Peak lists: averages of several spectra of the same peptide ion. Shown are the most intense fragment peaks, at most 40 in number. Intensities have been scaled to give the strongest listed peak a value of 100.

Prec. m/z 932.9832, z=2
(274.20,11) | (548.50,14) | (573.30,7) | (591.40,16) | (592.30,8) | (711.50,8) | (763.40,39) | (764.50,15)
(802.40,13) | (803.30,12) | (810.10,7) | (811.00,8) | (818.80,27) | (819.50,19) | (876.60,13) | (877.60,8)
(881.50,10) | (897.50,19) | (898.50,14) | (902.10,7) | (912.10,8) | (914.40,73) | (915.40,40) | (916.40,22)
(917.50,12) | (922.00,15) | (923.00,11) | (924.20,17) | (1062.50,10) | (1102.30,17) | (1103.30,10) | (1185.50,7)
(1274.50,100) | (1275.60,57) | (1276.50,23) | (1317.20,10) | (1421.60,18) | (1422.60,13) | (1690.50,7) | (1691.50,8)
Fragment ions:
| m/z | ion |
|---|---|
| 548.50 | y4 |
| 763.40 | y6 |
| 876.60 | y7 |
| 1062.50 | y8 |
| 1274.50 | y10 |
| 1421.60 | y11 |
| 711.50 | y11++ |
| 818.80 | y13++ |
| 591.40 | b5 |
| 1102.30 | b9 |
| 810.10 | y13-H2O++ |
| 573.30 | b5-H2O |
| 924.20 | precursor-H2O++ |
| 592.30 | b5 isotope |
| 764.50 | y6 isotope |
| 877.60 | y7 isotope |
| 1103.30 | b9 isotope |
| 1275.60 | y10 isotope |
| 1422.60 | y11 isotope |
Candidates:
* VESQFPDWISQFLLR | 99%
PTMs: none | Elemental formula: C88H129N21O24 | Monoisotopic mass: 1863.9519 Da | Backbone bonds with an ion: 7 of 14 | Order not shown by the fragments: V1-E2, S3-Q4, P6-D7, S10-Q11, F12-R15

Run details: The sample was sourced from Rattus norvegicus. Peptide fragmentation: CID. The fragment scans are low resolution (about ±0.5 m/z).